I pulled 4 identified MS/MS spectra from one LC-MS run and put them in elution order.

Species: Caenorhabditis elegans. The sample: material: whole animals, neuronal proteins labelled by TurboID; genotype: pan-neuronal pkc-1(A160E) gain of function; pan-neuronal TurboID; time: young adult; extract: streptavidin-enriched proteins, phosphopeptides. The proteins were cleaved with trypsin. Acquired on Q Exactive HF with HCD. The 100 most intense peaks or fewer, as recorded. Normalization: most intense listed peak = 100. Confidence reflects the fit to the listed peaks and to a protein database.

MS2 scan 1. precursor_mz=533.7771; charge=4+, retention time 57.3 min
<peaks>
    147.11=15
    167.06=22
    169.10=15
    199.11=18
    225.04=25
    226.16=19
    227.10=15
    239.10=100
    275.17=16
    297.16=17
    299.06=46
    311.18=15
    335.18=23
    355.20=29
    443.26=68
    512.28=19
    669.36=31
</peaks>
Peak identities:
  147.11 y1 +K
  275.17 y2 +Q
  443.26 y4 +PA
  669.36 y6 +PE
  335.18 y6(2+)
  512.28 y9(2+) +PKE
  297.16 int(PAQ)
  355.20 int(KPE)
Candidate: EEAKPEKPAEPKEPEPAQK 90%
Calculated mass: 2131.0797 Da; Share of listed intensity explained: 44%; Species: Caenorhabditis elegans

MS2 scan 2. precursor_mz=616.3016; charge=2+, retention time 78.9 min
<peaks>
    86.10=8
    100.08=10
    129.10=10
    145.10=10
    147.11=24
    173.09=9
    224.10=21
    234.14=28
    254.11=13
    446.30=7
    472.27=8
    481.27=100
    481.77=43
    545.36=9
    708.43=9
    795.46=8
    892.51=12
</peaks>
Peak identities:
  147.11 y1 +K
  234.14 y2 +S
  446.30 y4 +IV
  545.36 y5 +V
  708.43 y6 +Y
  795.46 y7 +S
  892.51 y8 +P
  173.09 b2 +AT
  129.10 y1-18
  481.27 y9-98(2+)
  145.10 a2
  86.10 Imm-L/I
  481.77 y9-98(2+) M+1
Candidate: ATS(ph)PSYVIVSK 99%
Calculated mass: 1230.5897 Da; Share of listed intensity explained: 84%; Species: Caenorhabditis elegans

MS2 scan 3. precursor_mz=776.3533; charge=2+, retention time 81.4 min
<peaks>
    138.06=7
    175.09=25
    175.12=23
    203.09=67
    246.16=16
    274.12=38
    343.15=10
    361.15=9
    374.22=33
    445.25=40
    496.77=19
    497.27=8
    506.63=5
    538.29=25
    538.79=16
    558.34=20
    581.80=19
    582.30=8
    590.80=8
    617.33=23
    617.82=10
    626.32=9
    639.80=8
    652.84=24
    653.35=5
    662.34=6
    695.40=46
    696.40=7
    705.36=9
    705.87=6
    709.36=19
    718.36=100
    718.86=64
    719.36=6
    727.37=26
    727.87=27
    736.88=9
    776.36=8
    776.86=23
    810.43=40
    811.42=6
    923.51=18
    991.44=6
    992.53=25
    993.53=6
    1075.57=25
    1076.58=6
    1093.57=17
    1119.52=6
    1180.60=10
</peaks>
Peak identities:
  175.12 y1 +R
  246.16 y2 +A
  374.22 y4 +GA
  445.25 y5 +A
  558.34 y6 +L
  695.40 y7 +H
  810.43 y8 +D
  923.51 y9 +I
  639.80 y12(2+) +STS(ph)
  203.09 b2 +MA
  274.12 b3 +A
  361.15 b4 +S
  992.53 y10-98
  496.77 y10-98(2+)
  1093.57 y11-98
  1180.60 y12-98
  590.80 y12-98(2+)
  343.15 b4-18
  175.09 a2
  727.37 precursor-98(2+)
  776.36 precursor(2+)
  497.27 y10-98(2+) M+1
  696.40 y7 M+1
  727.87 precursor-98(2+) M+1
  993.53 y10-98 M+1
Candidate: MAASTS(ph)IDHLAGAAR 98%
Calculated mass: 1550.6912 Da; Share of listed intensity explained: 56%; Species: Caenorhabditis elegans

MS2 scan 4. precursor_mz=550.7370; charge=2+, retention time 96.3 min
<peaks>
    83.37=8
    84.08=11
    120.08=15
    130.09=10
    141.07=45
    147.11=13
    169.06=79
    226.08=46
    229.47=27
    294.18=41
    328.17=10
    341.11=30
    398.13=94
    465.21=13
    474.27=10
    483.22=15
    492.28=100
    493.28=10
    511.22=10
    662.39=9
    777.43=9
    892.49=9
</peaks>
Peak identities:
  147.11 y1 +K
  294.18 y2 +F
  492.28 y4 +PT
  662.39 y6 +GI
  777.43 y7 +D
  130.09 y1-17
  474.27 y4-18
  169.06 b2-98
  226.08 b3-98
  341.11 b4-98
  398.13 b5-98
  511.22 b6-98
  84.08 Imm-K-17
  120.08 Imm-F
  493.28 y4 M+1
Candidate: (ac)-S(ph)GGDGIPTFK 99%
Calculated mass: 1099.4587 Da; Share of listed intensity explained: 79%; Species: Caenorhabditis elegans